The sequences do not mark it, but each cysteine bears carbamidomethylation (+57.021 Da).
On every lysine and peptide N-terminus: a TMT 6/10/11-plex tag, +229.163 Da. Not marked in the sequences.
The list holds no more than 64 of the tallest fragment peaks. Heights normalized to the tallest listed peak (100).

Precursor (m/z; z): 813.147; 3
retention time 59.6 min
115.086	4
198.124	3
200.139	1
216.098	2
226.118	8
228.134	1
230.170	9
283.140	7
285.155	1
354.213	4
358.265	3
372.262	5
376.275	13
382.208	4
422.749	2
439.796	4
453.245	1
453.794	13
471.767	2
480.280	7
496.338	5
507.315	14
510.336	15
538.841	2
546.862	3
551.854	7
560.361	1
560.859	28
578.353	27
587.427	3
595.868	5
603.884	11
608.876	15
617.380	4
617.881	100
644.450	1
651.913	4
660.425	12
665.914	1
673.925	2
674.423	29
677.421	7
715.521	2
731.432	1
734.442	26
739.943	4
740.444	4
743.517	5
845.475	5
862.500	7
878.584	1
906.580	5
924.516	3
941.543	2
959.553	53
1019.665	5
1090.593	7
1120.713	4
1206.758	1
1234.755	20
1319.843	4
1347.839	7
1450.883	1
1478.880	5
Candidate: KGVYLTNIMPQGVAMK (99%)
Bonds covered: 15 of 15; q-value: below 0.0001; Taxon: Mus musculus; Observed mass: 2436.419 Da; Residues the ladder does not order: none
Fragment assignments:
- 198.124: int. PQ-CO
- 200.139: int. NI-CO
- 216.098: int. TN
- 226.118: int. PQ
- 228.134: int. NI
- 230.170: tag ion
- 283.140: int. PQG
- 285.155: int. QGV
- 358.265: y1-H2O
- 372.262: b3^2+
- 376.275: y1
- 382.208: int. PQGV
- 453.245: int. PQGVA
- 453.794: b4^2+
- 471.767: y7-NH3^2+
- 480.280: y7^2+
- 507.315: y2
- 510.336: b5^2+
- 551.854: b6-H2O^2+
- 560.859: b6^2+
- 578.353: y3
- 587.427: b1
- 608.876: b7-H2O^2+
- 617.881: b7^2+
- 644.450: b2
- 665.914: b8-NH3^2+
- 674.423: b8^2+
- 677.421: y4
- 715.521: a3
- 731.432: b9-NH3^2+
- 734.442: y5
- 739.943: b9^2+
- 740.444: b9^2+ M+1
- 743.517: b3
- 845.475: y6-NH3
- 862.500: y6
- 878.584: a4
- 906.580: b4
- 959.553: y7
- 1019.665: b5
- 1090.593: y8
- 1120.713: b6
- 1206.758: a7
- 1234.755: b7
- 1319.843: a8
- 1347.839: b8
- 1450.883: a9
- 1478.880: b9

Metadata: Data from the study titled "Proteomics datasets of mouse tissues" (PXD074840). The biological source of the sample is Mus musculus. Sample conditions: strain: C57BL/6N; sex: male and female mixed in TMT set. The sample was digested using trypsin. Tandem mass spectra were obtained on Orbitrap Exploris 240 by means of HCD fragmentation.